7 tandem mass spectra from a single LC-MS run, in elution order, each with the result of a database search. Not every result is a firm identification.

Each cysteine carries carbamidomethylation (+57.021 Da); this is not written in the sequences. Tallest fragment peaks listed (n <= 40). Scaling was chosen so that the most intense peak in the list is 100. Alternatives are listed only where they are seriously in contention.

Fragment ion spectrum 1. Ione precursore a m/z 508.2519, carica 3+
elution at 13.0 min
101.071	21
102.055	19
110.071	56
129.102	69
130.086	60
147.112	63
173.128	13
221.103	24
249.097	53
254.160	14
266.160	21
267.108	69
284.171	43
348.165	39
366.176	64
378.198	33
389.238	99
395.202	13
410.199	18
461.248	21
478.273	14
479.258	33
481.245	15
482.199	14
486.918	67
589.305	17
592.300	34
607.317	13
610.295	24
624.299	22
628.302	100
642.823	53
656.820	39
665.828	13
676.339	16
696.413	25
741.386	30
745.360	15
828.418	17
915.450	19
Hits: {"EHVLQSSLSQEHK as its M+1 isotope": 0.90}
Formula: C64H104N20O23; Order taken from the database: E1-H2, S9-E11
Fragment matches:
101.071	21 imm(Q)
102.055	19 a1
110.071	56 imm(H)
129.102	69 y1-H2O
130.086	60 y1-NH3
147.112	63 y1
173.128	13 none
221.103	24 none
249.097	53 b2-H2O
254.160	14 none
266.160	21 y2-H2O
267.108	69 b2
284.171	43 y2
348.165	39 b3-H2O
366.176	64 b3
378.198	33 none
389.238	99 none
395.202	13 y3-H2O
410.199	18 none
461.248	21 b4-H2O
478.273	14 internal HVLQ
479.258	33 b4
481.245	15 none
482.199	14 internal SQEH
486.918	67 none
589.305	17 b5-H2O
592.300	34 none
607.317	13 b5
610.295	24 y5-H2O
624.299	22 none
628.302	100 y5
642.823	53 none
656.820	39 none
665.828	13 none
676.339	16 b6-H2O
696.413	25 none
741.386	30 y6
745.360	15 none
828.418	17 y7
915.450	19 y8

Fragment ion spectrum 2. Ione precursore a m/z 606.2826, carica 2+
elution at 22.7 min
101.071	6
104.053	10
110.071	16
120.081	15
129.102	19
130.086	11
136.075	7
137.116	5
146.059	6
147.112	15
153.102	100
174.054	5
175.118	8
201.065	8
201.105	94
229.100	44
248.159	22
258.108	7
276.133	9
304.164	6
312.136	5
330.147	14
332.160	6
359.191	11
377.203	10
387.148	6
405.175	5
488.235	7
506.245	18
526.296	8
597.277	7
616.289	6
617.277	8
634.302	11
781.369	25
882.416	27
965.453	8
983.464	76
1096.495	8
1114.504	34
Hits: {"PMTTFQEETK": 0.99}
Formula: C52H82N12O19S; Precursor mass error: -2.8 ppm; Order taken from the database: none
Fragment matches:
101.071	6 imm(Q)
104.053	10 imm(M)
110.071	16 none
120.081	15 imm(F)
129.102	19 y1-H2O
130.086	11 y1-NH3
136.075	7 none
137.116	5 none
146.059	6 none
147.112	15 y1
153.102	100 none
174.054	5 none
175.118	8 none
201.065	8 none
201.105	94 a2
229.100	44 b2
248.159	22 y2
258.108	7 internal QE
276.133	9 internal FQ
304.164	6 none
312.136	5 b3-H2O
330.147	14 b3
332.160	6 none
359.191	11 y3-H2O
377.203	10 y3
387.148	6 internal QEE
405.175	5 internal FQE
488.235	7 y4-H2O
506.245	18 y4
526.296	8 none
597.277	7 parent-H2O^2
616.289	6 y5-H2O
617.277	8 y5-NH3
634.302	11 y5
781.369	25 y6
882.416	27 y7
965.453	8 y8-H2O
983.464	76 y8
1096.495	8 y9-H2O
1114.504	34 y9

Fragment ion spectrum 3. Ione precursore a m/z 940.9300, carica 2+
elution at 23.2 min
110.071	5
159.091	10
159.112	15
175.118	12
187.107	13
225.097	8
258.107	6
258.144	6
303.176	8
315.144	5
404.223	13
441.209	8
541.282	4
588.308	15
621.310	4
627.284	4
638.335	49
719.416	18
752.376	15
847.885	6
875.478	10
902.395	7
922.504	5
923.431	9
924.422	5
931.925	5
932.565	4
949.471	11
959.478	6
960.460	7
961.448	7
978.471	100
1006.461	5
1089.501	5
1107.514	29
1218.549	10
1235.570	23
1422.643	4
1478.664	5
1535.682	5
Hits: {"SVASGGWQEPENPHTQR as its M+1 isotope": 0.90}
Formula: C79H118N26O28; Order taken from the database: S1-V2, G6-W7, P10-E11
Fragment matches:
110.071	5 imm(H)
159.091	10 imm(W)
159.112	15 a2
175.118	12 y1
187.107	13 b2
225.097	8 none
258.107	6 internal QE
258.144	6 b3
303.176	8 y2
315.144	5 internal WQ
404.223	13 y3
441.209	8 b6-H2O
541.282	4 y4
588.308	15 none
621.310	4 y5-NH3
627.284	4 b7-H2O
638.335	49 y5
719.416	18 none
752.376	15 y6
847.885	6 none
875.478	10 none
902.395	7 b9
922.504	5 none
923.431	9 none
924.422	5 none
931.925	5 parent-NH3^2
932.565	4 none
949.471	11 none
959.478	6 none
960.460	7 y8-H2O
961.448	7 y8-NH3
978.471	100 y8
1006.461	5 none
1089.501	5 y9-H2O
1107.514	29 y9
1218.549	10 y10-NH3
1235.570	23 y10
1422.643	4 none
1478.664	5 y12
1535.682	5 y13

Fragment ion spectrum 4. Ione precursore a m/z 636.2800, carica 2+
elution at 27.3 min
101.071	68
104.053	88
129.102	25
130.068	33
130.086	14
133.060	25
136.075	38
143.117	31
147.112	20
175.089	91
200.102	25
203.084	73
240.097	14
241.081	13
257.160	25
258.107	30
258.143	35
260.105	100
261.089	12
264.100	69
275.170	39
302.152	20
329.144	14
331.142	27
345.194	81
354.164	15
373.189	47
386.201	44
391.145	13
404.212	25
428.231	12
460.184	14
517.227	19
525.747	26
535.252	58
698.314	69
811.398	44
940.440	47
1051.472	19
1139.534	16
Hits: {"MAQELYMEQK as its M+1 isotope": 0.90}
Formula: C54H87N13O18S2; Order taken from the database: none
Fragment matches:
101.071	68 imm(Q)
104.053	88 imm(M)
129.102	25 y1-H2O
130.068	33 none
130.086	14 y1-NH3
133.060	25 none
136.075	38 imm(Y)
143.117	31 none
147.112	20 y1
175.089	91 a2
200.102	25 internal AQ
203.084	73 b2
240.097	14 internal QE-H2O
241.081	13 none
257.160	25 y2-H2O
258.107	30 internal QE
258.143	35 y2-NH3
260.105	100 none
261.089	12 internal ME
264.100	69 none
275.170	39 y2
302.152	20 none
329.144	14 internal AQE
331.142	27 b3
345.194	81 none
354.164	15 none
373.189	47 none
386.201	44 y3-H2O
391.145	13 none
404.212	25 y3
428.231	12 none
460.184	14 b4
517.227	19 none
525.747	26 y8-H2O^2
535.252	58 y4
698.314	69 y5
811.398	44 y6
940.440	47 y7
1051.472	19 y8-NH3
1139.534	16 y9

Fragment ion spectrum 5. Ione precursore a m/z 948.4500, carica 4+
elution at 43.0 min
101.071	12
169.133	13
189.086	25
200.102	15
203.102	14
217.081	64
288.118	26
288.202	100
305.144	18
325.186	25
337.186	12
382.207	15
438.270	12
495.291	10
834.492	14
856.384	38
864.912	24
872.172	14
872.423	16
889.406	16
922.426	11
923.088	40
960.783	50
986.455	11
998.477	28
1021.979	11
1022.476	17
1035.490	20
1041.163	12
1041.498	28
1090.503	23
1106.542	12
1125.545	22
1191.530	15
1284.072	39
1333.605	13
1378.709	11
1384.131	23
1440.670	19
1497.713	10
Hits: {"SEAQGPVQILTVGQSDHAQDAGETAAGGGERPSGQDLR as its M+1 isotope": 0.45, "SEAQ[+0.9840]GPVQILTVGQSDHAQDAGETAAGGGERPSGQDLR": 0.25, "SEAQGPVQ[+0.9840]ILTVGQSDHAQDAGETAAGGGERPSGQDLR": 0.20}
Fragment matches, taking the likeliest candidate:
101.071	12 imm(Q)
169.133	13 none
189.086	25 a2
200.102	15 internal AQ
203.102	14 none
217.081	64 b2
288.118	26 b3
288.202	100 y2
305.144	18 none
325.186	25 internal PVQ
337.186	12 none
382.207	15 internal QGPV
438.270	12 internal PVQI
495.291	10 none
834.492	14 none
856.384	38 y26^3
864.912	24 y18^2
872.172	14 none
872.423	16 none
889.406	16 y27^3
922.426	11 y19^2
923.088	40 y28^3
960.783	50 y29^3
986.455	11 y20^2
998.477	28 y30^3
1021.979	11 y21^2
1022.476	17 y21^2 13C
1035.490	20 none
1041.163	12 y31^3
1041.498	28 y31^3 13C
1090.503	23 y22^2
1106.542	12 y33^3
1125.545	22 y34^3
1191.530	15 y24^2
1284.072	39 y26^2
1333.605	13 y27^2
1378.709	11 none
1384.131	23 y28^2
1440.670	19 y29^2
1497.713	10 none

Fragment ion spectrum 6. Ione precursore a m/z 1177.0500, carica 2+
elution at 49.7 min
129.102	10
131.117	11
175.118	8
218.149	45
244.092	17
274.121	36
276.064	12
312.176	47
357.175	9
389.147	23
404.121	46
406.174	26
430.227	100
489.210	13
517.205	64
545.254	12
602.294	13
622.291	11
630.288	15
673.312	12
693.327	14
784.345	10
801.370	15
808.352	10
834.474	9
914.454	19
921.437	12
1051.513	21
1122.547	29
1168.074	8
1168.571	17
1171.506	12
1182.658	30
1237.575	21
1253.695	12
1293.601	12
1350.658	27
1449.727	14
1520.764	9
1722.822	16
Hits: {"ICDQISDAVLDAHLQQDPDAK as its M+1 isotope": 0.90}
Formula: C98H158N28O37S; Order taken from the database: I1-C2, S6-D7, P18-D19, A20-K21
Fragment matches:
129.102	10 y1-H2O
131.117	11 none
175.118	8 none
218.149	45 y2
244.092	17 internal DQ
274.121	36 b2
276.064	12 internal CD
312.176	47 none
357.175	9 internal DQI
389.147	23 b3
404.121	46 internal CDQ
406.174	26 none
430.227	100 y4
489.210	13 a4
517.205	64 b4
545.254	12 y5
602.294	13 a5
622.291	11 none
630.288	15 b5
673.312	12 y6
693.327	14 none
784.345	10 y7-NH3
801.370	15 y7
808.352	10 none
834.474	9 none
914.454	19 y8
921.437	12 none
1051.513	21 y9
1122.547	29 y10
1168.074	8 none
1168.571	17 none
1171.506	12 none
1182.658	30 none
1237.575	21 y11
1253.695	12 none
1293.601	12 none
1350.658	27 y12
1449.727	14 y13
1520.764	9 y14
1722.822	16 y16

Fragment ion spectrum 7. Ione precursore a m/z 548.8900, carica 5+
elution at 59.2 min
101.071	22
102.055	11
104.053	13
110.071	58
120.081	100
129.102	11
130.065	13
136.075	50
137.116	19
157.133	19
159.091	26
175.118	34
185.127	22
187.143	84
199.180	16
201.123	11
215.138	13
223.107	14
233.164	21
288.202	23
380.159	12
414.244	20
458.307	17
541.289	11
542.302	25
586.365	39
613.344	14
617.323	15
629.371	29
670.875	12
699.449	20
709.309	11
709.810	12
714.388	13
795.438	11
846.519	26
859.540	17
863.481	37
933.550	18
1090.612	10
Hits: {"TLCMQHGPLITFHLNLPHGNALVR as its M+1 isotope": 0.90}
Formula: C122H195N37O31S2; Order taken from the database: T1-L2, C3-F12, H13-L14, N15-L16, P17-H18, G19-N20, A21-V23
Fragment matches:
101.071	22 imm(Q)
102.055	11 none
104.053	13 imm(M)
110.071	58 imm(H)
120.081	100 imm(F)
129.102	11 none
130.065	13 none
136.075	50 none
137.116	19 none
157.133	19 internal AL-CO
159.091	26 none
175.118	34 y1
185.127	22 internal AL
187.143	84 a2
199.180	16 none
201.123	11 none
215.138	13 b2
223.107	14 none
233.164	21 none
288.202	23 none
380.159	12 none
414.244	20 none
458.307	17 y4
541.289	11 none
542.302	25 none
586.365	39 none
613.344	14 none
617.323	15 none
629.371	29 y6
670.875	12 y12^2
699.449	20 none
709.309	11 none
709.810	12 none
714.388	13 none
795.438	11 none
846.519	26 none
859.540	17 none
863.481	37 y8
933.550	18 none
1090.612	10 y10

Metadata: The sample is from Homo sapiens. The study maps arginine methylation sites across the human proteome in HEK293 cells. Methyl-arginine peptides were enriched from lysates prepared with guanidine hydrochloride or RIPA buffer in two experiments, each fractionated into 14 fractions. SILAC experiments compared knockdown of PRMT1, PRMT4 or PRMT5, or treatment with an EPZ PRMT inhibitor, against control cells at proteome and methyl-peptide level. Recorded for this sample: strain: HEK293; material: cells; extract: total proteome; method: SILAC labelling; fraction: 13. Enzyme: trypsin. Ion dissociation was performed by HCD.